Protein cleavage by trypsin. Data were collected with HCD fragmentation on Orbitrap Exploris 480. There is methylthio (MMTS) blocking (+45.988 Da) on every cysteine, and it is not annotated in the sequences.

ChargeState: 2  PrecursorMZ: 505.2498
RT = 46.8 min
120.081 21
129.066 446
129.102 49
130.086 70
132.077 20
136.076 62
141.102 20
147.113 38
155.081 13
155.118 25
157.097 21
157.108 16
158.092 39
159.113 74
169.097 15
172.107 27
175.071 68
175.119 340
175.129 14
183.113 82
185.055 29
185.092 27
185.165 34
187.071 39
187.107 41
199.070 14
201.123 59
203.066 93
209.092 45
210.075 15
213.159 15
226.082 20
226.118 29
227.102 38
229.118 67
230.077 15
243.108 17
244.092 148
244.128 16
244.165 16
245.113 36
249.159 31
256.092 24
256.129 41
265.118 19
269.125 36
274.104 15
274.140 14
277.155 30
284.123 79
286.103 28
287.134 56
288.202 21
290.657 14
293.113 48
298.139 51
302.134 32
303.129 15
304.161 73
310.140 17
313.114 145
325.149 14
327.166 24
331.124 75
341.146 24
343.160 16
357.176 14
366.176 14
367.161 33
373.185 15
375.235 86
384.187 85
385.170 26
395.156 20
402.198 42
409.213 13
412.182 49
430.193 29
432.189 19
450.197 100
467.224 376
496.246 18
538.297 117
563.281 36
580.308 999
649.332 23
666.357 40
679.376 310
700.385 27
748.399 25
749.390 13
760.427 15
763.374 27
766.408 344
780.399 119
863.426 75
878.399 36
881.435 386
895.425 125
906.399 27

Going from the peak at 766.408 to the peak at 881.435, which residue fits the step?
Gap 115.027: aspartate (D), residue mass 115.027.

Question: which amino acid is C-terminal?
Arginine, i.e. R.

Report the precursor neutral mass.
It comes to 1008.485 Da, via (m/z − 1.00728) × 2.

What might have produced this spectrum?
- GADSVIYER - high

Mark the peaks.
129.066: b2+; 136.076: imm(Y); 157.108: y1-H2O+; 158.092: y1-NH3+; 159.113: internal SV-CO; 169.097: internal SV-H2O; 175.071: internal DS-CO; 175.119: y1+; 185.055: internal DS-H2O; 185.165: internal VI-CO; 187.071: internal AD; 187.107: internal SV; 203.066: internal DS; 213.159: internal VI; 226.082: b3-H2O+; 244.092: b3+; 249.159: internal IY-CO; 256.092: internal ADS-H2O; 265.118: internal YE-CO; 274.104: internal ADS; 277.155: internal IY; 284.123: internal DSV-H2O; 287.134: y2-NH3+; 290.657: y4++; 293.113: internal YE; 302.134: internal DSV; 303.129: a4+; 304.161: y2+; 313.114: b4-H2O+; 331.124: b4+; 402.198: a5+; 412.182: b5-H2O+; 430.193: b5+; 450.197: y3-NH3+; 467.224: y3+; 496.246: parent-H2O++; 563.281: y4-NH3+; 580.308: y4+; 679.376: y5+; 748.399: y6-H2O+; 766.408: y6+; 863.426: y7-H2O+; 881.435: y7+

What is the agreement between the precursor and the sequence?
m/z calculated: 505.2511. Resulting error: -2.6 ppm.